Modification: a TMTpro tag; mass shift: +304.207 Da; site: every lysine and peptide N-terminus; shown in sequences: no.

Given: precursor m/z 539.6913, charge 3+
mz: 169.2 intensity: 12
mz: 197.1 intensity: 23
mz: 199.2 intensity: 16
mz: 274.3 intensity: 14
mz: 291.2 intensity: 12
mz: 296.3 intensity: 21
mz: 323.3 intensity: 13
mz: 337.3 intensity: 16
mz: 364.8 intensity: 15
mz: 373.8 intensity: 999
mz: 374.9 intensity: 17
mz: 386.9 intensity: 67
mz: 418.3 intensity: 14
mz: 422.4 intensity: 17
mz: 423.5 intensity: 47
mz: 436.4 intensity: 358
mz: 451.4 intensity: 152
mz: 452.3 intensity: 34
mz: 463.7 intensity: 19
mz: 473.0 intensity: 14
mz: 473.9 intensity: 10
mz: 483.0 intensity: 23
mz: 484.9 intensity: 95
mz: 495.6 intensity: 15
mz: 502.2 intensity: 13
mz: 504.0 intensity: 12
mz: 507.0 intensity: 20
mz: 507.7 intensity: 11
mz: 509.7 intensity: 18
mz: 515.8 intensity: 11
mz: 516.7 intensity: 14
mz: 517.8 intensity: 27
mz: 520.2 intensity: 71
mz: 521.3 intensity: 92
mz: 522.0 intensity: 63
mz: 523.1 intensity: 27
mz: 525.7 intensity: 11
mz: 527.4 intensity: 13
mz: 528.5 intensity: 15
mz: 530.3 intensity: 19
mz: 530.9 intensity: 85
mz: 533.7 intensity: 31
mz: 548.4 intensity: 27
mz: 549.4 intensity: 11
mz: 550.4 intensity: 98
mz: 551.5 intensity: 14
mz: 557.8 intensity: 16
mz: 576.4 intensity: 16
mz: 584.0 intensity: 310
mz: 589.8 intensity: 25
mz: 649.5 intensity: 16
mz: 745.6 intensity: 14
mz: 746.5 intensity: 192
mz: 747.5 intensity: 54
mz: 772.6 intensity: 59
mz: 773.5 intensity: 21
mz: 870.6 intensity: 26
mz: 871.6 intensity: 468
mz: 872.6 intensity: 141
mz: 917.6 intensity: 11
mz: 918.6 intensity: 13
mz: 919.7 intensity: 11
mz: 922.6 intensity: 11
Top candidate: TVAPVVPVVK, probability 99%
Molecular formula: C64[13C]14H135N13[15N]4O18 | Precursor mass error: -0.1 ppm | Matched intensity: 78% | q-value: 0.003 | From protein: MIP30038p (Dmel\CG13040, Q9VV32) | Protein positions: 76-85 | Taxon: Drosophila melanogaster | Observed mass: 1616.052 Da
Labelled peaks:
451.4 → y1
550.4 → y2
746.5 → y4
373.8 → y4++
423.5 → y5++
521.3 → y7++
772.6 → b5
386.9 → b5++
871.6 → b6
436.4 → b6++
484.9 → b7++
584.0 → b9++
452.3 → y1 iso1
551.5 → y2 iso1
747.5 → y4 iso1
773.5 → b5 iso1
872.6 → b6 iso1

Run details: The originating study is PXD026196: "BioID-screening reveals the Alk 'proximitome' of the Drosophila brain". Derived from Drosophila melanogaster. Proteins were digested with trypsin. Acquisition: CID on Orbitrap Fusion Lumos. Expect fragment mass errors of up to 0.5 m/z.